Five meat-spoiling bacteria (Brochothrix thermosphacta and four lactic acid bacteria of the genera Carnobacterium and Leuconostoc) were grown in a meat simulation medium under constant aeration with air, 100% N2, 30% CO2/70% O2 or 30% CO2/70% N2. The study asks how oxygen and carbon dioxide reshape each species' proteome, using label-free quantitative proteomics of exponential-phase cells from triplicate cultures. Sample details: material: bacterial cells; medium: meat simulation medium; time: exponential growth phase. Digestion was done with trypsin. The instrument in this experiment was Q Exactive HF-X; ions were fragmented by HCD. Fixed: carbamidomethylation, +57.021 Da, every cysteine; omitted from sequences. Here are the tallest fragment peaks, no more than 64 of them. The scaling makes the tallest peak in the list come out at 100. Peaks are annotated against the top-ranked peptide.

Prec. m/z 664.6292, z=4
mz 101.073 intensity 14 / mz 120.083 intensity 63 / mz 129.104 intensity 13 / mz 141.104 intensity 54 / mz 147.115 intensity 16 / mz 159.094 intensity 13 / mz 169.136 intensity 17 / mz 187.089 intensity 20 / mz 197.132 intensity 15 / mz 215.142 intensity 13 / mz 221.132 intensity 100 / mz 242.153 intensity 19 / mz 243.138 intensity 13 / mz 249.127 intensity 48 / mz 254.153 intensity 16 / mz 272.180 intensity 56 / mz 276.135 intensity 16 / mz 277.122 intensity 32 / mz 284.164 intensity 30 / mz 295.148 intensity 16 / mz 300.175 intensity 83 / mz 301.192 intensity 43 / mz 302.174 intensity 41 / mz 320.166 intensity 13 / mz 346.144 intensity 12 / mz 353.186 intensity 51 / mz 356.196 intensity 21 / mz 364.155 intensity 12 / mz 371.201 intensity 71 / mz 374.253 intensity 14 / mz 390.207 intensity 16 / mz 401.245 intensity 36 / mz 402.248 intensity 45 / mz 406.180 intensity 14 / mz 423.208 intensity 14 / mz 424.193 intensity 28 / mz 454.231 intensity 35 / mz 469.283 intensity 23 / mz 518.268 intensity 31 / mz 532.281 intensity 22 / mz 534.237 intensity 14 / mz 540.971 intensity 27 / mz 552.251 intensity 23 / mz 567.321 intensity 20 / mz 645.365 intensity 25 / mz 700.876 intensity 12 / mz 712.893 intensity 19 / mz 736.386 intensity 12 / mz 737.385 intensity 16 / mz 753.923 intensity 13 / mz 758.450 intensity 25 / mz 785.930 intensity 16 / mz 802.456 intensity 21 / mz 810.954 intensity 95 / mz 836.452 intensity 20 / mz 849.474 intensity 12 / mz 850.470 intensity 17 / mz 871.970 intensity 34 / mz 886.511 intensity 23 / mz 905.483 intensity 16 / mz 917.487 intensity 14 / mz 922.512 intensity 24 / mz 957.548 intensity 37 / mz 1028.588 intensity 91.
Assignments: 147.115: y1 | 301.192: y3 | 802.456: y7 | 917.487: y8 | 712.893: y13++ | 810.954: y15++ | 540.971: y15+++ | 356.196: b4 | 469.283: b5 | 922.512: b9 | 129.104: y1-H2O | 284.164: y3-NH3 | 905.483: b9-NH3
Assignment: IGNALPLENIPVGTVIHN(+0.98)IEMKPGK
Assignment confidence: 85%
PTMs: deamidation on N18; Calculated mass: 2654.4466 Da; Precursor mass error: +15.5 ppm; Bond coverage: 9 of 24; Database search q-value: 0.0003; Source protein: Large ribosomal subunit protein uL2 (rplB, A0A2R7ZTP0); Protein's organism: Carnobacterium divergens; Neutral mass: 2654.488 Da